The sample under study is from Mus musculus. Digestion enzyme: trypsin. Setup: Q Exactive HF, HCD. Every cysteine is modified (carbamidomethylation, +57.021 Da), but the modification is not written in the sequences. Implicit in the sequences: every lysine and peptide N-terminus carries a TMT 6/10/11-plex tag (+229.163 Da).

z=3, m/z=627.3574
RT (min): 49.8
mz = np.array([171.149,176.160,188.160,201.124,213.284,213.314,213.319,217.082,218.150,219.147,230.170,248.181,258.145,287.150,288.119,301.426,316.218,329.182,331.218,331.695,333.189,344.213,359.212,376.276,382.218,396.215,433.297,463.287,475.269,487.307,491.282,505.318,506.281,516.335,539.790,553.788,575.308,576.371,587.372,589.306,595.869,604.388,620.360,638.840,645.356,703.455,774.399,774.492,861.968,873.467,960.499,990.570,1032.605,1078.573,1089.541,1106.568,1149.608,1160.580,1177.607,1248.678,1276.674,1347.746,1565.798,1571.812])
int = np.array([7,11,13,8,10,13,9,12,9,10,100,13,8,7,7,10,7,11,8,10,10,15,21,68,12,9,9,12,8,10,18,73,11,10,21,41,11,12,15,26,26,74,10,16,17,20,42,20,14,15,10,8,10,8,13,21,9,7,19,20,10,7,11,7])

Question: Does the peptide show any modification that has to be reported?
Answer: Modifications to report: none.

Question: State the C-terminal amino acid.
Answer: Lysine [K].

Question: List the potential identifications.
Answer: EFREVSEAVVEK
Posterior probability: 99%
Lower-ranked matches: none found

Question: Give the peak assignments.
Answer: intact tag = 230.170 | y3 = 604.388 | y2 = 505.318 | y1 = 376.276 | b4-NH3 = 774.399 | b7++ = 553.788 | b8++ = 589.306 | b7 = 1106.568 | b1 = 359.212 | y4 = 703.455 | y5 = 774.492 | a9 = 1248.678 | b8 = 1177.607 | b3-NH3 = 645.356 | b9++ = 638.840 | b5-NH3 = 873.467 | b7-NH3 = 1089.541 | internal SE = 217.082 | b2 = 506.281 | b3++ = 331.695 | y2-H2O = 487.307 | b6-NH3 = 960.499 | b9 = 1276.674 | b4++ = 396.215 | a8 = 1149.608 | a7 = 1078.573 | y7 = 990.570 | a1 = 331.218 | b8-NH3 = 1160.580 | internal SEA = 288.119

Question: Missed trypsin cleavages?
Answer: 1 (after R3).

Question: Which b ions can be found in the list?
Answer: b1, b2, b3, b4, b7, b8 and b9.